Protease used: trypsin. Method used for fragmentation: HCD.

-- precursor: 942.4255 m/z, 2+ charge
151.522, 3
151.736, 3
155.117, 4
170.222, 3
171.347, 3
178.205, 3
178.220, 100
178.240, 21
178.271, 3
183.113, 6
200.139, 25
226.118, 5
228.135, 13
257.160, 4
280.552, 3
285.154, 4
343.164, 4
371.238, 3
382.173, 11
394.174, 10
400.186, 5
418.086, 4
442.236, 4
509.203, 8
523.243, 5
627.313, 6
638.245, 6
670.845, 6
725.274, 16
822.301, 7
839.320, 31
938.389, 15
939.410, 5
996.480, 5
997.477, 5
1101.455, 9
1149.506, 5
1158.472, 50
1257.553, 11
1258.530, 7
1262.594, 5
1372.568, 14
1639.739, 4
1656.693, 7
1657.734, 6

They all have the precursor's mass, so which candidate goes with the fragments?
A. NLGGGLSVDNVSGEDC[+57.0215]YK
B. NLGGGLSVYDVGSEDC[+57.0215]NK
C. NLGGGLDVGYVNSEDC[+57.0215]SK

C, i.e. NLGGGLDVGYVNSEDC[+57.0215]SK. Match counts for b and y ions: 4 for A, 4 for B and 13 for C.

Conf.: very strong
Fragment assignments:
394.174	y3
509.203	y4
638.245	y5
725.274	y6
839.320	y7
938.389	y8
1101.455	y9
1158.472	y10
1257.553	y11
1372.568	y12
228.135	b2
285.154	b3
627.313	b7
822.301	y7-NH3
382.173	b5-NH3
200.139	a2
257.160	a3
343.164	GGLD internal